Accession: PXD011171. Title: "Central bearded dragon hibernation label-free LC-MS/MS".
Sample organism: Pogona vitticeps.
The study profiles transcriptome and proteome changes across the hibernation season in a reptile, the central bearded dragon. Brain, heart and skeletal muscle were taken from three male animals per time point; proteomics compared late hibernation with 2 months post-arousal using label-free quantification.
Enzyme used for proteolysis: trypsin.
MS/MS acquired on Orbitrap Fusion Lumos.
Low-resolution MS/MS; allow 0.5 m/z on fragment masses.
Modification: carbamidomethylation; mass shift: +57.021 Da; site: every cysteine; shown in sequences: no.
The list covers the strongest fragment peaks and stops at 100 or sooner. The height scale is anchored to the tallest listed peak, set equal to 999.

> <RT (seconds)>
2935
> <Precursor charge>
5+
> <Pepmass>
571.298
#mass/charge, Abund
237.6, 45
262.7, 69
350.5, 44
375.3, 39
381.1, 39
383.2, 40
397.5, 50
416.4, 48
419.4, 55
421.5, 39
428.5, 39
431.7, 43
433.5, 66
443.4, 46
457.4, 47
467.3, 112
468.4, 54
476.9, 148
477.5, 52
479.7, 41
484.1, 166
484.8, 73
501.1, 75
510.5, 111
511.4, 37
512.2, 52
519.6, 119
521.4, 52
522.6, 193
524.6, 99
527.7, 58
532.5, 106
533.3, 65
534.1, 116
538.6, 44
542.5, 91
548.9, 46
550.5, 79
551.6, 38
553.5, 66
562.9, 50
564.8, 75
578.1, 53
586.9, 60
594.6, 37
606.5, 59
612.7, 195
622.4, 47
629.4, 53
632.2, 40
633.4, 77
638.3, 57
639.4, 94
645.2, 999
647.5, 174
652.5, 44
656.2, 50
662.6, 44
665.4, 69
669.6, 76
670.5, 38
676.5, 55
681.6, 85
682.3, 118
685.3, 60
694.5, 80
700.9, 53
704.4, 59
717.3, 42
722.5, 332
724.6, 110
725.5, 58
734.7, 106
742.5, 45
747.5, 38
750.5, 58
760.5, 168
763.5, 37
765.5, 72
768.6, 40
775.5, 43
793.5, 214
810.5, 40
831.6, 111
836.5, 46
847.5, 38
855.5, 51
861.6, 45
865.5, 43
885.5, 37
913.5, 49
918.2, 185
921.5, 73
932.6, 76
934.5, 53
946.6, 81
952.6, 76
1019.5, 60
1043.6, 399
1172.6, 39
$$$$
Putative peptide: VHLAEDGAQPPSRLAAGYSTALDTAKGR, probability 0.99
Formula: C122H198N38O41; Bond coverage: 11 of 27; Residues whose order the peaks leave open: V1-D6, P11-Y18, T24-R28
Fragment ions: 532.5 -> y5, 647.5 -> y6, 760.5 -> y7, 831.6 -> y8, 932.6 -> y9, 510.5 -> y10²⁺, 918.2 -> y18²⁺, 665.4 -> b6, 722.5 -> b7, 793.5 -> b8, 921.5 -> b9, 742.5 -> y7-H2O, 704.4 -> b7-H2O, 775.5 -> b8-H2O